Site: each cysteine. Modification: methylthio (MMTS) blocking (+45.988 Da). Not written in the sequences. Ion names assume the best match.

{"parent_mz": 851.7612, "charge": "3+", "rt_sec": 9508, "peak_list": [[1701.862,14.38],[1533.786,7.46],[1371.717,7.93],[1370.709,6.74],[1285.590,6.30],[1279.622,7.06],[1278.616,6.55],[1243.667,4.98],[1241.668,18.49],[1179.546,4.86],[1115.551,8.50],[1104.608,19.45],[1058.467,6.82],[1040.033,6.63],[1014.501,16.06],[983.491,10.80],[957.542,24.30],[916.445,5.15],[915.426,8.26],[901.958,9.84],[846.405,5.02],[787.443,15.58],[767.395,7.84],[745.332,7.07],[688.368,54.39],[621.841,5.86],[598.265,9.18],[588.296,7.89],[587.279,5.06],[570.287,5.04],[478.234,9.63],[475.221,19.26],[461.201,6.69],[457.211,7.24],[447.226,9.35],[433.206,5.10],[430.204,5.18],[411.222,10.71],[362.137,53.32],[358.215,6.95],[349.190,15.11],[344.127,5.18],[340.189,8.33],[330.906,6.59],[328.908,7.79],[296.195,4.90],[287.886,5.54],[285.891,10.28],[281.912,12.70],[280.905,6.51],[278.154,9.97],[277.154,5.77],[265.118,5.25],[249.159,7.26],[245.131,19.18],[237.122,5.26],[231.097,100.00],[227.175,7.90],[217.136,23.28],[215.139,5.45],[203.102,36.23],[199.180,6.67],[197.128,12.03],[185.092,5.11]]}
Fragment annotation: y2 (278.15), y3 (349.19), y4 (478.23), y6 (688.37), y7 (787.44), y9 (957.54), y10 (1104.61), y11 (1241.67), y12 (1370.71), y13 (1533.79), y13^2+ (767.40), y15 (1701.86), y16^2+ (901.96), y17^2+ (983.49), y18^2+ (1040.03), b2 (231.10), b3 (362.14), b4 (475.22), y4-17 (461.20), b3-18 (344.13), b4-18 (457.21), a2 (203.10), a4 (447.23), internal VP (197.13), internal LL-28 (199.18), internal ML-28 (217.14), internal LL (227.18), internal YT-28 (237.12), internal ML (245.13), internal LY-28 (249.16), internal YT (265.12), internal LY (277.15), internal PLE (340.19), internal MLL (358.22), internal PLEA (411.22), internal YTPA (433.21), internal PAYEH (598.27), internal PAYEHF (745.33), y12 iso1 (1371.72)
Best hit: TEMLLYTPAYEHFGIVPLEAMK (prob. 0.99)
Modified residues: none
Molecular formula: C119H181N25O33S2
Calculated monoisotopic mass: 2552.2695 Da
Intensity explained: 78%
Protein: Alpha-1,3/1,6-mannosyltransferase ALG2 (ALG2, P43636)
Position in protein: 325-346
Protein's organism: Saccharomyces cerevisiae
Order not fixed by the main ion series: T1-E2, P8-A9, G14-I15, P17-L18, M21-K22

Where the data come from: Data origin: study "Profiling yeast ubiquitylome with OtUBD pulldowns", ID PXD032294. Organism(s): Saccharomyces cerevisiae. Sample details: material: whole cell lysate, affinity pulldown eluate; medium: YPD; time: mid-exponential phase. Digestion enzyme: trypsin. Recorded on Q Exactive.